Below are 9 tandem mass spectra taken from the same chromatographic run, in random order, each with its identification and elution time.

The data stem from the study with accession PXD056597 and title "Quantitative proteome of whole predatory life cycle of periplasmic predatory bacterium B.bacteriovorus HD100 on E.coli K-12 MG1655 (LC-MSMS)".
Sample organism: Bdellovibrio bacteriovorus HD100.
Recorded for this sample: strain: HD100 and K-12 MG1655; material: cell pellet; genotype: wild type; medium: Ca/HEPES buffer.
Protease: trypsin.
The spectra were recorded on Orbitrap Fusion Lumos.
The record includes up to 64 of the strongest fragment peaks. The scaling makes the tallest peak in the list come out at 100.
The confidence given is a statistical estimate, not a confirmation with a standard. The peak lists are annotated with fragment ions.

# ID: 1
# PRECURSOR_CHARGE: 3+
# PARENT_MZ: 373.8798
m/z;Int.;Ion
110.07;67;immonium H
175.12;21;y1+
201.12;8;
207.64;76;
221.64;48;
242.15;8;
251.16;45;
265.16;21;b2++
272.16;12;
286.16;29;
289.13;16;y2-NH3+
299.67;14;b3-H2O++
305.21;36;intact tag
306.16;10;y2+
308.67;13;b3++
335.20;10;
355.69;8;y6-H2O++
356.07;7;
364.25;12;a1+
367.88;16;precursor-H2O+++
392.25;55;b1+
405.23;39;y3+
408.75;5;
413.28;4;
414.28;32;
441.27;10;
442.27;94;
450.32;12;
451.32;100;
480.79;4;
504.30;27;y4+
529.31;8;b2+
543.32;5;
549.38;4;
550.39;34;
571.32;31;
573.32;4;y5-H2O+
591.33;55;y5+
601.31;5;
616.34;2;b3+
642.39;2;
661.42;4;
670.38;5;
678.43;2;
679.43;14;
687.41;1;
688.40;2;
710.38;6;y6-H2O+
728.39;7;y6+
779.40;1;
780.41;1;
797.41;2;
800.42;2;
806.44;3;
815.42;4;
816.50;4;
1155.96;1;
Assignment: (tmtpro)-SHSVVMR (confidence 99%)
RT: 29.0 min

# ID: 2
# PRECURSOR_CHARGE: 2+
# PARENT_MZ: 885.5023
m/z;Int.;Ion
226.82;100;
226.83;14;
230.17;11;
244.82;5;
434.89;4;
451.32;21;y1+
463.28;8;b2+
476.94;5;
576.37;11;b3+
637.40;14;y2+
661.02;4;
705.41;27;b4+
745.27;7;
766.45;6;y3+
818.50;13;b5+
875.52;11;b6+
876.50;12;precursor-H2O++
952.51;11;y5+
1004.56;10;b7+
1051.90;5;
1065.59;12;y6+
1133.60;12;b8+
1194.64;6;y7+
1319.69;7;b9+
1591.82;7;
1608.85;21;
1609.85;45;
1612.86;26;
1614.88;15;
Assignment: (tmtpro)-GTLELGEEWK(tmtpro) (confidence 99%)
RT: 74.4 min

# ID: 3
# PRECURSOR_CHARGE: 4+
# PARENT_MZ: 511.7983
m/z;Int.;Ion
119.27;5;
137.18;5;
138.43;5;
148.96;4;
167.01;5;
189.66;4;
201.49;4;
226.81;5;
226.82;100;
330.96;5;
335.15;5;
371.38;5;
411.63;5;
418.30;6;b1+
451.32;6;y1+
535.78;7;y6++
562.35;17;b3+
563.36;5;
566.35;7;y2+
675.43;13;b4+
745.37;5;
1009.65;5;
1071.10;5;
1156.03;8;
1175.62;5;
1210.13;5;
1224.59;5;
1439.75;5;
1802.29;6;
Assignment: (tmtpro)-ISGLVTVHFGYDK(tmtpro) (confidence 99%)
RT: 79.9 min

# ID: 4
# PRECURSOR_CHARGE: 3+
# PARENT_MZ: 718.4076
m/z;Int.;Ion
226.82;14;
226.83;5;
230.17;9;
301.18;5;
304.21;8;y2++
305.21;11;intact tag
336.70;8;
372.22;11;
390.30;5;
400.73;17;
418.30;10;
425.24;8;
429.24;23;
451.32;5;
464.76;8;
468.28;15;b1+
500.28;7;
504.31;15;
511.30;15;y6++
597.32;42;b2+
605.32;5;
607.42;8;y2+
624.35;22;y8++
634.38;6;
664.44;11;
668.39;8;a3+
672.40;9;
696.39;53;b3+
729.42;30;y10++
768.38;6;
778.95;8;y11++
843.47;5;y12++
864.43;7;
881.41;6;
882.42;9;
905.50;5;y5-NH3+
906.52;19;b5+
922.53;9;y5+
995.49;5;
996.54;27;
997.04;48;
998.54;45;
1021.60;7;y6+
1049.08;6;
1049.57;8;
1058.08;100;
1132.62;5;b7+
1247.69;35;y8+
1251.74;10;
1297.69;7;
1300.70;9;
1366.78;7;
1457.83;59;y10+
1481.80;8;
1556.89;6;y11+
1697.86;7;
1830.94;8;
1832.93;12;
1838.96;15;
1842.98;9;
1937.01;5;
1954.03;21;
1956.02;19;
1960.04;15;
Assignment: (tmtpro)-YEVPLPEVGEEK(tmtpro)R (confidence 99%)
RT: 68.2 min

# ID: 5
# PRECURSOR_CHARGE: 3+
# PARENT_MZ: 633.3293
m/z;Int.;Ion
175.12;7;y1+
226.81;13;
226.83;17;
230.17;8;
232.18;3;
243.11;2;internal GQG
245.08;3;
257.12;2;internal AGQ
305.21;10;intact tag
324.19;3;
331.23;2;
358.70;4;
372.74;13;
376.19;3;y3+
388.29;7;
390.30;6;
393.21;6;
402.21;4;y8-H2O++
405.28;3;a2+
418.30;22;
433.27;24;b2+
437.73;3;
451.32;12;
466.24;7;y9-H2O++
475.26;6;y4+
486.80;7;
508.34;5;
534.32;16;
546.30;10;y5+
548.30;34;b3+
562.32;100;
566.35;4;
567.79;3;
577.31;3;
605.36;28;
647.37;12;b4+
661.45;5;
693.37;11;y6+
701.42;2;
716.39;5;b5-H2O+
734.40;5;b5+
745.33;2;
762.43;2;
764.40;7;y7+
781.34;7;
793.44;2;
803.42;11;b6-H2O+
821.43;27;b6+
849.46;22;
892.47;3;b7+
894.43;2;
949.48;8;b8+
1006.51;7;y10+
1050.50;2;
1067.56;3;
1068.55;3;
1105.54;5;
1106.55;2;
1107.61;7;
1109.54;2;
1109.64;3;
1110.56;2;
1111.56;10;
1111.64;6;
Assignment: (tmtpro)-GADVSSAGQGAFAVNSR (confidence 99%)
RT: 49.6 min

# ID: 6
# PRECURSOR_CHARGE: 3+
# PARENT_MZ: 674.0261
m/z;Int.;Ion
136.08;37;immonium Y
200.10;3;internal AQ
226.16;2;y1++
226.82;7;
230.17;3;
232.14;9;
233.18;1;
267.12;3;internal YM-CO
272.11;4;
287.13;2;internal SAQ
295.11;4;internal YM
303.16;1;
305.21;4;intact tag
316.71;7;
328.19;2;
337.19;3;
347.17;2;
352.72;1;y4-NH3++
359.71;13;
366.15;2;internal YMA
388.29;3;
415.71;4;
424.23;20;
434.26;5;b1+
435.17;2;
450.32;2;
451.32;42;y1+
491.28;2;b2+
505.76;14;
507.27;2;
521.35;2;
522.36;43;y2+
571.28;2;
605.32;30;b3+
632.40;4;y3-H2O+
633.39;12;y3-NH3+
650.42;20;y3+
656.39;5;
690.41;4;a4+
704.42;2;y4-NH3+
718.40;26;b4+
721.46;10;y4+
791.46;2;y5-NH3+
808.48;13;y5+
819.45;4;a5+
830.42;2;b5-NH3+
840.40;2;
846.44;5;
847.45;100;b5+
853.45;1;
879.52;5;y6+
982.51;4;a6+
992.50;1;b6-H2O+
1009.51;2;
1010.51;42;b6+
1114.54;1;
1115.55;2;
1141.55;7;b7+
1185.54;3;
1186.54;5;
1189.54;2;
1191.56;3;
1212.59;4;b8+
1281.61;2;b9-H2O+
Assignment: (tmtpro)-EGNLEYMASAQAK(tmtpro) (confidence 99%)
RT: 60.3 min

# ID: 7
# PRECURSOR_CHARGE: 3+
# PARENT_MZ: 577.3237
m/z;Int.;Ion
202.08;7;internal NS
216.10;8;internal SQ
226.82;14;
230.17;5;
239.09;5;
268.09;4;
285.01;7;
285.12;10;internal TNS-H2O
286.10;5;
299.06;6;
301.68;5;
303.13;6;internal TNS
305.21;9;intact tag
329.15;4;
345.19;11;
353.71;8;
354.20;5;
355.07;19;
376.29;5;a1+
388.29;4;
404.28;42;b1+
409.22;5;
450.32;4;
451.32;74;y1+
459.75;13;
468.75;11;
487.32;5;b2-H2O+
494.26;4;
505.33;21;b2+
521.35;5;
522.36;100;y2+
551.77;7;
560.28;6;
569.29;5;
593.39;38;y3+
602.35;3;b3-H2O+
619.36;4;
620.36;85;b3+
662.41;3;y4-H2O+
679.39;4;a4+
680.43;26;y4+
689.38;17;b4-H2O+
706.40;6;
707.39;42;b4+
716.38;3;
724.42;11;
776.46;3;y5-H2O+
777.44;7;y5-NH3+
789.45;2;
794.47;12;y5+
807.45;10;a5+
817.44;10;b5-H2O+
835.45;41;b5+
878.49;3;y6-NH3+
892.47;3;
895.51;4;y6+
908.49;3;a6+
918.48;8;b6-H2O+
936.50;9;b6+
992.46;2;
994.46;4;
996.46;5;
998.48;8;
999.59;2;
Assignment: (tmtpro)-VTDSQTNSAAK(tmtpro) (confidence 99%)
RT: 38.3 min

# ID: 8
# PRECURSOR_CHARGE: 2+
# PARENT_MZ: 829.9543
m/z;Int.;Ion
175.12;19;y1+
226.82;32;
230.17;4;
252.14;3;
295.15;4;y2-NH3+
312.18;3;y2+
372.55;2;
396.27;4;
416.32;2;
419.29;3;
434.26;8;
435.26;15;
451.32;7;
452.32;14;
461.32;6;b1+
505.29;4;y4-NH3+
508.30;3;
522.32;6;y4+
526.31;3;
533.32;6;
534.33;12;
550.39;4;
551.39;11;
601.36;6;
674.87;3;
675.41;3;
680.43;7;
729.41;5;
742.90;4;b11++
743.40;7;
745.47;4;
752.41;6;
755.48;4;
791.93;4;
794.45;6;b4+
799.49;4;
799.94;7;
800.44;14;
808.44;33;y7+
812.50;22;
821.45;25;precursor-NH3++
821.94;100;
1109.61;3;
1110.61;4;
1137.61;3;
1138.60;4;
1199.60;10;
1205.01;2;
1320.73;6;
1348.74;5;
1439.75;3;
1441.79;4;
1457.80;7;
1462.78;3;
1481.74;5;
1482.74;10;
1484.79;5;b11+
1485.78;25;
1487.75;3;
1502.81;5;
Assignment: (tmtpro)-RGFEGGQTPLHR (confidence 99%)
RT: 37.0 min

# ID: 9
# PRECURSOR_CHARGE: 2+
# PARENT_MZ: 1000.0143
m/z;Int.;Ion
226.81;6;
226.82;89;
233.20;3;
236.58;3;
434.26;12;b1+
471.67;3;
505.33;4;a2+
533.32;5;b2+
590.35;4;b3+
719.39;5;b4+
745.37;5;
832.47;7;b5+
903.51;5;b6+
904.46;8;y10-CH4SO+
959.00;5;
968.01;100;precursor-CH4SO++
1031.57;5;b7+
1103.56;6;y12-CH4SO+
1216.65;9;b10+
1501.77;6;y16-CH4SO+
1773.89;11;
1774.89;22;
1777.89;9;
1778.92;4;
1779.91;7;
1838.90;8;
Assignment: (tmtpro)-EVGELAQGGAFGSIM(ox)GR (confidence 99%)
RT: 67.9 min